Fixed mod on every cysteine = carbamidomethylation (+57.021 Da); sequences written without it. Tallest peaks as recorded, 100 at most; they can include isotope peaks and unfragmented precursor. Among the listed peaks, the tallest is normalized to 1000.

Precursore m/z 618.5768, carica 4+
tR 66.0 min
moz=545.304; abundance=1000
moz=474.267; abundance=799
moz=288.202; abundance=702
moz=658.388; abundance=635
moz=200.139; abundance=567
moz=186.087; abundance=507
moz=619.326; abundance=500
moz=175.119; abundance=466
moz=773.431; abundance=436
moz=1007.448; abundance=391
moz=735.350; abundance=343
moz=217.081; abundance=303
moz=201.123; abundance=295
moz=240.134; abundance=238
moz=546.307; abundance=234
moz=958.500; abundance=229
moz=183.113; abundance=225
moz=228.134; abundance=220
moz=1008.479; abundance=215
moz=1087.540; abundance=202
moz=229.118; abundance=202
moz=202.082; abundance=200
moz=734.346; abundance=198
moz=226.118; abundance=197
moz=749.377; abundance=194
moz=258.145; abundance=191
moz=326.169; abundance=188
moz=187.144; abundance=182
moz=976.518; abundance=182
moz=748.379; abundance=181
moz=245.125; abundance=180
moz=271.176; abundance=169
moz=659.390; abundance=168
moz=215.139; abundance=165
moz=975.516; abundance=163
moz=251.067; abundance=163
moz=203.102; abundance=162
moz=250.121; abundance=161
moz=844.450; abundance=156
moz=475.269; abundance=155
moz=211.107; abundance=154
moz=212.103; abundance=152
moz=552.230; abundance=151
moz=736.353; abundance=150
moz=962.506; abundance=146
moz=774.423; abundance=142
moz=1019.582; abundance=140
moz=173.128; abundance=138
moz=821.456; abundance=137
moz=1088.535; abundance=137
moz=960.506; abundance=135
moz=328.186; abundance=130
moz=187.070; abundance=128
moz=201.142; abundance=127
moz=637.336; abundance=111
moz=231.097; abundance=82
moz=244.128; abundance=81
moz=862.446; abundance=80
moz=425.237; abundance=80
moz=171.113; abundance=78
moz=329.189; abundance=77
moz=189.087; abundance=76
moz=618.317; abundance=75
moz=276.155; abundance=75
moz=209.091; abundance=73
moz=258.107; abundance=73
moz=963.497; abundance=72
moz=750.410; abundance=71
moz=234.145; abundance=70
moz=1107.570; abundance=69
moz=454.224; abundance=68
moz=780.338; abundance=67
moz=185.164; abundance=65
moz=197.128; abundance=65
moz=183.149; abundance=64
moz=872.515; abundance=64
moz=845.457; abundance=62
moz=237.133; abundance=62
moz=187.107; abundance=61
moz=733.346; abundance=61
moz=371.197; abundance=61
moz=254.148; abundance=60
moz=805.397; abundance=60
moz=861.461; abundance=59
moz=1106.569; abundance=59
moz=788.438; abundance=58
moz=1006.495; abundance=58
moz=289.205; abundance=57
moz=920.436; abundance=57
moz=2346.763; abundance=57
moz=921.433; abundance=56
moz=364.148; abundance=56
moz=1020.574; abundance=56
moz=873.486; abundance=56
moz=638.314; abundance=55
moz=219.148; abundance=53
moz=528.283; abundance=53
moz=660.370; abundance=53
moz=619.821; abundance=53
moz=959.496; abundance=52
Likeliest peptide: ANLDKNKQTLEKENADLAGELR selected as M+1 - 0.90
Chemical formula: C103H176N32O38
Bond coverage: 9 of 21
Protein match: Myosin-11 (MYH11, P35749)
Residues: 1220-1241
Taxon: Homo sapiens
Precursor neutral mass: 2470.278 Da (M+1 peak)
Peak annotations:
175.119  y(1)
186.087  b(2)
258.107  internal AGE
271.176  a(3)
288.202  y(2)
289.205  y(2) M+1
474.267  y(4)
475.269  y(4) M+1
528.283  y(5)-NH3
545.304  y(5)
546.307  y(5) M+1
658.388  y(6)
659.390  y(6) M+1
844.450  y(8)
845.457  y(8) M+1
958.500  y(9)
959.496  y(9) M+1
963.497  b(17)^2
1087.540  y(10)
1088.535  y(10) M+1

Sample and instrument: The sample was prepared from Homo sapiens. Protease: trypsin. Fragmentation | HCD.